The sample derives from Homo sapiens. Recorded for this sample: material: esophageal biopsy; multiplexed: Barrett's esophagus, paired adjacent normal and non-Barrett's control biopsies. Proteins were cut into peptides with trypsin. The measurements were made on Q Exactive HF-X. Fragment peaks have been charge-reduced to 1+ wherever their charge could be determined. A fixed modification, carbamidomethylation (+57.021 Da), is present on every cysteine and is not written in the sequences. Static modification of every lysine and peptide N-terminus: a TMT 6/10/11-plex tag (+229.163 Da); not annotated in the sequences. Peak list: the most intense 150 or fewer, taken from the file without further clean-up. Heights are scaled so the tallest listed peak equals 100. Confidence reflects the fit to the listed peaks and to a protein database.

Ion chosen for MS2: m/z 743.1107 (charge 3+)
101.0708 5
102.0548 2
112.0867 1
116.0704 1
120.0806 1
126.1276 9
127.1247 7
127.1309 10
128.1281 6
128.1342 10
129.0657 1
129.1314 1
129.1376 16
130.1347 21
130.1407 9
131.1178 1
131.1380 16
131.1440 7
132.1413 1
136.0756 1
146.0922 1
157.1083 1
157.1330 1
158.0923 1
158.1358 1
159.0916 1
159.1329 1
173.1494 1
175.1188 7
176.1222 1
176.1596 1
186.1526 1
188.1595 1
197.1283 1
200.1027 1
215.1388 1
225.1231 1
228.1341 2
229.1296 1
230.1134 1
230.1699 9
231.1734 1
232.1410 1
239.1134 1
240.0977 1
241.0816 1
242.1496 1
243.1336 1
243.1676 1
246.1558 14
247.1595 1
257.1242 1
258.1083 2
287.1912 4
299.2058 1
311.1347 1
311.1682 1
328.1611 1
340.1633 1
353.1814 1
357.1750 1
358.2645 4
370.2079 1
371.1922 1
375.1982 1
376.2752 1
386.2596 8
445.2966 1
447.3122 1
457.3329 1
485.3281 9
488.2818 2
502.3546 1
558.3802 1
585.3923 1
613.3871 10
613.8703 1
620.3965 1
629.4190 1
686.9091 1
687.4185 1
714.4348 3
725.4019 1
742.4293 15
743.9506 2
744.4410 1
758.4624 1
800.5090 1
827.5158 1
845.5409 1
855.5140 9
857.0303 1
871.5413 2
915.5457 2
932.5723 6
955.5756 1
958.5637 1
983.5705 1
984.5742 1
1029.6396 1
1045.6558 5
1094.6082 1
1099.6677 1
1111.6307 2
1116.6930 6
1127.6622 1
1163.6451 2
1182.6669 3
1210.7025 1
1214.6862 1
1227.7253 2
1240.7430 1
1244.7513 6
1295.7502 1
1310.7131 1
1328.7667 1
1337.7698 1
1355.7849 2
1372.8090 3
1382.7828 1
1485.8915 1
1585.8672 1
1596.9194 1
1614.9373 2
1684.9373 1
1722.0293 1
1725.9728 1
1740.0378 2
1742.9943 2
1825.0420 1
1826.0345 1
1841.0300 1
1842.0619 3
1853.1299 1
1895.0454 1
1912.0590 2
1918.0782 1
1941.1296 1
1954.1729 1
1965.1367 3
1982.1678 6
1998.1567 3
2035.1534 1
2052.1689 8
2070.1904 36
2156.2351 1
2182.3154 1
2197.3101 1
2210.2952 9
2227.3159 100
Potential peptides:
#1 GVVQELQQAISKLEAR: almost certain
Mods: only the fixed ones | Elemental formula: C92[13C]8H173N25[15N]2O29 | Theoretical neutral mass: 2226.3102 Da | Share of listed intensity explained: 78% | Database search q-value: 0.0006 | Species: Homo sapiens | Measured neutral mass: 2226.310 Da | Stretches of unproven order: none
Identified fragments:
175.1188: y1
246.1558: y2
375.1982: y3
488.2818: y4
845.5409: y5
932.5723: y6
1045.6558: y7
1116.6930: y8
1244.7513: y9
1372.8090: y10
686.9091: y10++
1485.8915: y11
1614.9373: y12
1742.9943: y13
1842.0619: y14
1941.1296: y15
287.1912: b1
386.2596: b2
485.3281: b3
613.3871: b4
855.5140: b6
983.5705: b7
1111.6307: b8
1182.6669: b9
1295.7502: b10
1382.7828: b11
1740.0378: b12
1853.1299: b13
1982.1678: b14
157.1083: y1-H2O
158.0923: y1-NH3
229.1296: y2-NH3
915.5457: y6-NH3
1099.6677: y8-NH3
1227.7253: y9-NH3
613.8703: y9-H2O++
1355.7849: y10-NH3
1596.9194: y12-H2O
1725.9728: y13-NH3
1825.0420: y14-NH3
725.4019: b5-NH3
1094.6082: b8-NH3
1722.0293: b12-H2O
1965.1367: b14-NH3
358.2645: a2
457.3329: a3
585.3923: a4
827.5158: a6
955.5756: a7
1954.1729: a14
2227.3159: precursor
200.1027: internal QA
215.1388: internal EL-CO
225.1231: internal EL-H2O
228.1341: internal VQ
230.1134: internal QE-CO
240.0977: internal QE-H2O
242.1496: internal LQ
243.1336: internal EL
257.1242: internal QQ
258.1083: internal QE
328.1611: internal QQA
353.1814: internal QEL-H2O
357.1750: internal VQE
370.2079: internal LQQ
371.1922: internal QEL
445.2966: internal SK
558.3802: internal ISK
629.4190: internal AISK
687.4185: internal SKLE
101.0708: imm(Q)
102.0548: imm(E)
112.0867: imm(R-NH3)
230.1699: intact tag
126.1276: reporter ion
127.1247: reporter ion
127.1309: reporter ion
128.1281: reporter ion
128.1342: reporter ion
129.1314: reporter ion
129.1376: reporter ion
130.1347: reporter ion
130.1407: reporter ion
131.1380: reporter ion
131.1440: reporter ion
132.1413: reporter ion isotope
176.1222: y1 isotope
231.1734: intact tag isotope
247.1595: y2 isotope
1826.0345: y14-NH3 isotope